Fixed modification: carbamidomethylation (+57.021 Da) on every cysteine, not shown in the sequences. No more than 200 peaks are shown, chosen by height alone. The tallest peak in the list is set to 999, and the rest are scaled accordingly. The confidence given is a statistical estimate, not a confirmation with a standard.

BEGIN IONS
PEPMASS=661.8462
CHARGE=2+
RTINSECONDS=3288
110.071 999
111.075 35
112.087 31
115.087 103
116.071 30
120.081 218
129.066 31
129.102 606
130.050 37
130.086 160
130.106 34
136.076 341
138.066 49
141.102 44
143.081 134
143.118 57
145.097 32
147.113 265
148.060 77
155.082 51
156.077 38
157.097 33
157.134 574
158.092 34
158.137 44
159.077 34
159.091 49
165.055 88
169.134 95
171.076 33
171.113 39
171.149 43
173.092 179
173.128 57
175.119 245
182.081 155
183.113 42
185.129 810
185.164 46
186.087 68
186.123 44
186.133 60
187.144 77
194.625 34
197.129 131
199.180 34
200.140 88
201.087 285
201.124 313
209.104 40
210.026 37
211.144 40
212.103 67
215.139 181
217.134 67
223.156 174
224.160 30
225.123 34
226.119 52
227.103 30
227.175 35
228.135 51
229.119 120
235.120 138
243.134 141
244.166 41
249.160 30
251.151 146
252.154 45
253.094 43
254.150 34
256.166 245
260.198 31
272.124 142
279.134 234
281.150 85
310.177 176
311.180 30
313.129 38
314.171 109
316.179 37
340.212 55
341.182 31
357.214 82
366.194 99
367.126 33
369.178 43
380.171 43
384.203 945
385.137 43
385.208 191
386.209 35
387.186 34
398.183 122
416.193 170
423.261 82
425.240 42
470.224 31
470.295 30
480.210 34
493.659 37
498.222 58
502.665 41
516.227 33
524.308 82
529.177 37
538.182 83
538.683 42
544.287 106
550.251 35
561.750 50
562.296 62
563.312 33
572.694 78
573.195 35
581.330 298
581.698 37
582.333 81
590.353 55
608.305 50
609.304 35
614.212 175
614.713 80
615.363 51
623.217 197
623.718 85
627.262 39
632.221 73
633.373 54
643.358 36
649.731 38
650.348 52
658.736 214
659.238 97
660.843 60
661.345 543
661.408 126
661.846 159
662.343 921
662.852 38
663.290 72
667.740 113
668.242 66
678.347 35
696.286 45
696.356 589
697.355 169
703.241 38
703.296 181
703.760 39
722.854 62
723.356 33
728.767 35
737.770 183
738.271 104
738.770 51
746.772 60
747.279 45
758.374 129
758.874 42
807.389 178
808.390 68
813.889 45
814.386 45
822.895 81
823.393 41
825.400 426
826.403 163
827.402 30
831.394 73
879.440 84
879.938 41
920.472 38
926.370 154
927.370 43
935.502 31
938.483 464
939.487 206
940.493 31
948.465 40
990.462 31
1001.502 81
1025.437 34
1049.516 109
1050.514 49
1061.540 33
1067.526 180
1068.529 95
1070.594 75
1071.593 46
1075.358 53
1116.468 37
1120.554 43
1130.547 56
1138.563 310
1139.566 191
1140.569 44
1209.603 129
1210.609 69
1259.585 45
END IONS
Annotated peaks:
147.113 y1 +K
310.177 y2 +Y
423.261 y3 +L
524.308 y4 +T
581.330 y5 +G
696.356 y6 +N[Deamidated]
825.400 y7 +E
938.483 y8 +L
1067.526 y9 +E
1138.563 y10 +A
1209.603 y11 +A
185.129 b2 +LA
256.166 b3 +A
129.102 y1-H2O
130.086 y1-NH3
678.347 y6-H2O
807.389 y7-H2O
920.472 y8-H2O
1049.516 y9-H2O
1120.554 y10-H2O
157.134 a2
661.846 precursor++
272.124 internal-AAE
314.171 internal-AEL
385.208 internal-AAEL
387.186 internal-N[Deamidated]GTL
136.076 immonium Y
130.106 y1-H2O 13C
158.137 a2 13C
311.180 y2 13C
386.209 internal-AAEL 13C
582.333 y5 13C
697.355 y6 13C
808.390 y7-H2O 13C
826.403 y7 13C
827.402 y7 13C2
939.487 y8 13C
940.493 y8 13C2
1050.514 y9-H2O 13C
1068.529 y9 13C
1139.566 y10 13C
1140.569 y10 13C2
1210.609 y11 13C
Hits:
* LAAELEN[Deamidated]GTLYK, confident
Precursor mass error: +1.0 ppm | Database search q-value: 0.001 | Neutral mass: 1321.678 Da | Residues the ladder does not order: none

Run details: Protease for the digest: trypsin. Mass spectrometer: Orbitrap Exploris 480. Fragmentation method: HCD.